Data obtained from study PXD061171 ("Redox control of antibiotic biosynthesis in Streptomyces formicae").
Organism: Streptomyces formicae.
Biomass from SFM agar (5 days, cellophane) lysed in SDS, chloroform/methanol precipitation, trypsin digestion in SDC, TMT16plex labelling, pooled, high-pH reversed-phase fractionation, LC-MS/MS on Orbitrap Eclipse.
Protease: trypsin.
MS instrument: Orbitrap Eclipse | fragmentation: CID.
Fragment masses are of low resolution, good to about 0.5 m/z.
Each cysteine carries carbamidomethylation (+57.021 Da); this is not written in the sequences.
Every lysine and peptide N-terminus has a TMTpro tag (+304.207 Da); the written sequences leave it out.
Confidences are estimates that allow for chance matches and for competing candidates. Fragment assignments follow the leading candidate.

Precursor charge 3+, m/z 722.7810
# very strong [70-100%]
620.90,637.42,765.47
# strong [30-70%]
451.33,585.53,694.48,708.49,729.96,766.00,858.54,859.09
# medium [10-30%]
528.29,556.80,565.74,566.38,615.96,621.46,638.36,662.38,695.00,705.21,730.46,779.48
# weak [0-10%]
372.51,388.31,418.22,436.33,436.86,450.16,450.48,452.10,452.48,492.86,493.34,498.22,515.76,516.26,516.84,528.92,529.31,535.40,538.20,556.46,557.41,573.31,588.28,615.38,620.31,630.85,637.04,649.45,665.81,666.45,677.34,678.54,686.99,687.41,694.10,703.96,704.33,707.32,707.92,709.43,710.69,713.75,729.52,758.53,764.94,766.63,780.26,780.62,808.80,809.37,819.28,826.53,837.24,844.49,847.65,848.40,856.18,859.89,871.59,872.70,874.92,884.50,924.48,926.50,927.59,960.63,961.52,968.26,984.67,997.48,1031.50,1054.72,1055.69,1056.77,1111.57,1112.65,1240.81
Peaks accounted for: {"451.33": "y1", "528.29": "b8^2+ or y7^2+", "556.80": "b9^2+ or y8^2+", "585.53": "b10^2+", "620.90": "b11^2+", "637.42": "y2", "638.36": "y2 isotope", "694.48": "b12^2+", "705.21": "y11^2+", "708.49": "y3", "709.43": "y3 isotope", "729.96": "b13^2+", "758.53": "b5", "765.47": "b14^2+", "779.48": "y4", "858.54": "b15^2+", "871.59": "b6", "872.70": "b6 isotope", "926.50": "y5", "927.59": "y5 isotope", "984.67": "b7", "1055.69": "b8", "1056.77": "b8 isotope", "1111.57": "y8", "1240.81": "b11"}
Match: LAVLGILAGGAFAAWK, probability 0.99
Modifications: only the fixed ones | Elemental formula: C92[13C]14H170N20[15N]4O23 | Mass error: -0.5 ppm | Cleavages seen: 10 of 15 | Protein match: Cys-tRNA(Pro) deacylase YbaK (KY5_4088c, A0A291QC71) | Taxon: Streptomyces formicae | Measured neutral mass: 2165.321 Da | Residues the ladder does not order: L1-G5